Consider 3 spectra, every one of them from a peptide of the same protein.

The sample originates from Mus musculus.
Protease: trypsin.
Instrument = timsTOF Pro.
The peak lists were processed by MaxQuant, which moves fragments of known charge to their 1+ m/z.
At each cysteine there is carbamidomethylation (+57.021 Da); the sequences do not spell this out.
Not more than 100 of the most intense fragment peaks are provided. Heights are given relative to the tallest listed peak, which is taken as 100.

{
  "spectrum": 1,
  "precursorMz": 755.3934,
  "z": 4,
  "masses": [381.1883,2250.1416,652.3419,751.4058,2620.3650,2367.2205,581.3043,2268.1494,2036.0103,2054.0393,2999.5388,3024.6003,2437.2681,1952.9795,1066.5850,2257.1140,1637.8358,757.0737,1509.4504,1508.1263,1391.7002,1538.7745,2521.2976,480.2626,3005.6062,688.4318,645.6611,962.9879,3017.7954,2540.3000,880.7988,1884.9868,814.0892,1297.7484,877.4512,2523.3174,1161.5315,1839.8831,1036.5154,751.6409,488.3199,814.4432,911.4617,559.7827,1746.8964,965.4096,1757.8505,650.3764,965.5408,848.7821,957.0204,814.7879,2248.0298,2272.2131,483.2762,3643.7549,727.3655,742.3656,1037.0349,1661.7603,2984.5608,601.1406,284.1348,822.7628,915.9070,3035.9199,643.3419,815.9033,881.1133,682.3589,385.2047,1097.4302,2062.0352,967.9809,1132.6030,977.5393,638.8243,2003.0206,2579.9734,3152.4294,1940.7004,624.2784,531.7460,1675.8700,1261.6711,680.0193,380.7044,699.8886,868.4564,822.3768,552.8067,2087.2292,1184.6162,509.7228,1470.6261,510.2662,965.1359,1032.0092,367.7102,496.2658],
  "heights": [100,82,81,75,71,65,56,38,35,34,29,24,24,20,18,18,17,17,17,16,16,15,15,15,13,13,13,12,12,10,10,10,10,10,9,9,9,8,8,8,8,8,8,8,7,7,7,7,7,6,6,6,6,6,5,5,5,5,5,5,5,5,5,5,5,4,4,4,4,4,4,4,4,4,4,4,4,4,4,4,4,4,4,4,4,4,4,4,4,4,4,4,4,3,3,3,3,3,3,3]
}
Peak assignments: 284.1348 [y2] | 381.1883 [y3] | 480.2626 [y4] | 483.2762 [y8²⁺] | 559.7827 [b10²⁺] | 581.3043 [y5] | 652.3419 [y6] | 682.3589 [y12-H2O²⁺] | 751.4058 [b7] | 814.4432 [y14²⁺] | 965.5408 [y8] | 967.9809 [b18-H2O²⁺] | 1066.5850 [y9] | 1391.7002 [b13] | 1538.7745 [b14] | 1637.8358 [b15] | 1839.8831 [b17] | 1952.9795 [b18] | 2036.0103 [b19-H2O] | 2054.0393 [b19] | 2250.1416 [b20-H2O] | 2268.1494 [b20] | 2367.2205 [b21] | 2521.2976 [b23-H2O] | 2620.3650 [b24-H2O]
Hits:
- LVSNHSLHETSSVFVDSLTK[+86.0368]VATVPQH | good

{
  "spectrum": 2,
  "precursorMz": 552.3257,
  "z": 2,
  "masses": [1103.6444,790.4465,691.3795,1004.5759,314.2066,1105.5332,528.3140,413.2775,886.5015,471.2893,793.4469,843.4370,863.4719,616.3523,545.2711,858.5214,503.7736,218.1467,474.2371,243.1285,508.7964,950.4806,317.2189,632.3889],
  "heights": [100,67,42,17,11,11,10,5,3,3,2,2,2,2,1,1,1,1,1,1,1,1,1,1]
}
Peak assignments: 218.1467 [y2] | 314.2066 [b2] | 317.2189 [y3] | 413.2775 [b3] | 471.2893 [y5] | 528.3140 [y6] | 691.3795 [y7] | 790.4465 [y8] | 886.5015 [b8] | 1004.5759 [y9] | 1103.6444 [prec]
Hits:
- VK[+86.0368]VYGPGVAK | good

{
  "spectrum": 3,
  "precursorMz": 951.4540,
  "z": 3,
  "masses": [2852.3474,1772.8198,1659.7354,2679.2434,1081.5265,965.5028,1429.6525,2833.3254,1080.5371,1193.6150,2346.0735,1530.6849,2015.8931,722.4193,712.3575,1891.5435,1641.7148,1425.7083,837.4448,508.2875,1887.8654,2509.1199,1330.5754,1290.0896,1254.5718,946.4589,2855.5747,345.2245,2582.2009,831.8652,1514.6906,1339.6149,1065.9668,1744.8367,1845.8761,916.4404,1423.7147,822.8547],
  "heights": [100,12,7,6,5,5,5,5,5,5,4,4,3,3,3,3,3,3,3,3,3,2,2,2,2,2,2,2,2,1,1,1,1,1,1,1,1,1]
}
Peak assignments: 345.2245 [y3] | 508.2875 [y4] | 712.3575 [y11²⁺] | 722.4193 [y5] | 837.4448 [y6] | 965.5028 [y7] | 1065.9668 [b19²⁺] | 1080.5371 [y8] | 1193.6150 [y9] | 1254.5718 [b21²⁺] | 1290.0896 [b22²⁺] | 1330.5754 [b12] | 1339.6149 [b23²⁺] | 1423.7147 [y11] | 1429.6525 [b13] | 1530.6849 [b14] | 1641.7148 [b15-H2O] | 1659.7354 [b15] | 1772.8198 [b16] | 1845.8761 [y14] | 1887.8654 [b17] | 2015.8931 [b18] | 2852.3474 [prec]
Hits:
- VHSPSGALEECYVTEIDQDK[+86.0368]YAVR | good

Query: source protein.
Filamin-A (Flna, Q8BTM8).